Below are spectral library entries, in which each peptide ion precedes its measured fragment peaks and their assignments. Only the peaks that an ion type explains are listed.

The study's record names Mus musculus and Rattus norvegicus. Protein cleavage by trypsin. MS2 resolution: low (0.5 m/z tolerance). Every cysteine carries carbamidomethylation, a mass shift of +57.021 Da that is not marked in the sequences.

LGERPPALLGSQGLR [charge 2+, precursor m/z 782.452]
300.19 2 b3
328.19 2 y3-NH3
345.19 2 y3
428.32 7 a4
439.29 4 b4-NH3
456.25 27 b4
554.95 8 y11++
560.31 3 y5
600.30 2 y6-NH3
617.33 12 y6
633.05 15 y12++
713.38 3 y7-NH3
721.35 6 b7
730.44 13 y7
806.54 3 a8
817.40 3 b8-NH3
834.48 9 b8
843.58 9 y8
914.49 4 y9
915.66 2 y9 isotope
919.56 7 a9
930.59 3 b9-NH3
947.55 11 b9
948.51 3 b9 isotope
1004.64 6 b10
1011.70 15 y10
1012.75 3 y10 isotope
1073.76 3 b11-H2O
1090.63 7 y11-H2O
1091.69 10 b11
1092.75 3 b11 isotope
1108.66 100 y11
1109.63 22 y11 isotope
1219.74 5 b12
1276.80 4 b13
1389.92 7 b14
1390.84 3 b14 isotope
ID confidence: high, 99%

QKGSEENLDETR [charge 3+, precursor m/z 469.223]
276.16 17 y2
405.24 32 y3
443.63 10 b8++
520.24 100 y4
530.31 3 b5
633.37 18 y5
659.37 6 b6
747.37 6 y6
756.33 9 b7-NH3
773.42 9 b7
ID confidence: high, 99%

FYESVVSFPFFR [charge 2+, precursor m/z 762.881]
283.17 5 a2
293.04 4 b2-H2O
311.11 5 b2
440.23 7 b3
469.29 2 y3
509.23 5 b4-H2O
527.31 5 b4
566.31 54 y4
567.36 1 y4 isotope
598.29 7 a5
608.29 18 b5-H2O
626.23 8 b5
697.44 2 a6
707.34 14 b6-H2O
713.40 40 y5
725.48 8 b6
794.30 7 b7-H2O
800.42 63 y6
812.48 4 b7
899.49 100 y7
900.60 2 y7 isotope
941.43 11 b8-H2O
959.54 7 b8
998.59 7 y8
1085.58 10 y9
1214.66 5 y10
ID confidence: high, 99%

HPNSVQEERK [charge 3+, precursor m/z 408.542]
235.10 12 b2
303.21 12 y2
349.19 3 b3
418.28 16 b4-H2O
432.27 13 y3
433.29 3 y3 isotope
436.24 26 b4
495.34 9 y8++
517.29 16 b5-H2O
518.34 3 b5-H2O isotope
539.35 9 b9++
543.95 100 y9++
561.31 32 y4
562.39 6 y4 isotope
672.32 13 y5-NH3
689.38 24 y5
ID confidence: high, 99%

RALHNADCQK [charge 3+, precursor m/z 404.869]
129.07 16 y1-H2O or a1
147.07 8 y1
228.17 6 b2
239.75 45 b4++
296.71 70 b5++
313.18 28 a3
332.29 30 b6++
341.24 78 b3
368.23 9 y6++
381.18 17 b7-NH3++ or b7-H2O++
418.26 13 y3-NH3
435.16 41 y3
436.71 5 y7++
450.27 11 a4
469.66 25 b8++
478.29 100 b4
479.33 17 b4 isotope
550.26 51 y4
551.34 5 y4 isotope
621.32 51 y5
622.39 6 y5 isotope
718.34 17 y6-NH3
735.37 41 y6
736.37 5 y6 isotope
761.39 7 b7-NH3
778.45 6 b7
ID confidence: high, 99%

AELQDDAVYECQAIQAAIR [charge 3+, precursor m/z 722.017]
288.14 21 y2
359.12 16 y3
430.23 46 y4
515.90 25 y9++
557.38 14 b5
558.32 71 y5
580.37 17 y10++
661.97 23 y11++
671.43 100 y6
742.51 43 y7
824.50 24 b8-H2O
842.38 68 b8
862.16 24 y15++
870.67 31 y8
903.25 37 b16++
926.27 18 y16++
995.45 29 b18++
1005.57 19 b9
1134.47 14 b10
1493.77 15 b13
ID confidence: high, 99%